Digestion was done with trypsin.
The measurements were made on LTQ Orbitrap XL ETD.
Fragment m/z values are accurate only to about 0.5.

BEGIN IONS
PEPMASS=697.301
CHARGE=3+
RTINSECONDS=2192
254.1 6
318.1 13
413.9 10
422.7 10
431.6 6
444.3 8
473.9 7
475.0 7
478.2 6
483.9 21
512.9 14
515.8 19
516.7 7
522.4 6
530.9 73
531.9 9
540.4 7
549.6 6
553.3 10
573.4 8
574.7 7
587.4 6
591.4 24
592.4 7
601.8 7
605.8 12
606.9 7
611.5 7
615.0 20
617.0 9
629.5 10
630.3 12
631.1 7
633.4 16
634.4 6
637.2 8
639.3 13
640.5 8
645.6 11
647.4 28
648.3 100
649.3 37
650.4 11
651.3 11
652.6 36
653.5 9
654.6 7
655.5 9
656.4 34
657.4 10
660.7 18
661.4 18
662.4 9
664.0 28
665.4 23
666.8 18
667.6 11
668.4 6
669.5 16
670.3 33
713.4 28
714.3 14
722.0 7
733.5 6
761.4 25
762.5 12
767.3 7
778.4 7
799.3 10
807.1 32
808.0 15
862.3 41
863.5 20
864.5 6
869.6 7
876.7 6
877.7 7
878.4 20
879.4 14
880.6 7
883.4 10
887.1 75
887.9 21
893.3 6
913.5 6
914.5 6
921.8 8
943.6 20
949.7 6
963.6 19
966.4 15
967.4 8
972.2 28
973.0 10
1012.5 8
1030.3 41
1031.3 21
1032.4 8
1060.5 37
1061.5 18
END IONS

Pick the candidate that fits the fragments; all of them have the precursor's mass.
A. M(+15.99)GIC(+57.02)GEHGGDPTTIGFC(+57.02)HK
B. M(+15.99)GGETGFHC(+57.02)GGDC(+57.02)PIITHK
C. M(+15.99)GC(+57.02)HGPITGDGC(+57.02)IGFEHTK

A; M(+15.99)GIC(+57.02)GEHGGDPTTIGFC(+57.02)HK. Totals of matched b and y ions: 25 for A, 6 for B and 7 for C.

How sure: 0.99
Fragment ions: {"648.3": "y5", "887.1": "y16^2+", "530.9": "y9^2+", "1030.3": "b10", "862.3": "y7", "649.3": "y5 M+1", "1060.5": "y9", "656.4": "b13-H2O^2+", "807.1": "y15^2+", "972.2": "y18^2+ or b18^2+", "761.4": "y6", "591.4": "y4", "665.4": "b13^2+", "1031.3": "b10 M+1", "615.0": "b12^2+", "863.5": "y7 M+1", "943.6": "y17^2+", "515.8": "b10^2+", "1061.5": "y9 M+1", "318.1": "b3", "630.3": "y5-H2O", "762.5": "y6 M+1", "645.6": "y12^2+", "617.0": "y11^2+", "444.3": "y3", "722.0": "b14^2+", "592.4": "y4 M+1", "778.4": "y14^2+", "478.2": "b4"}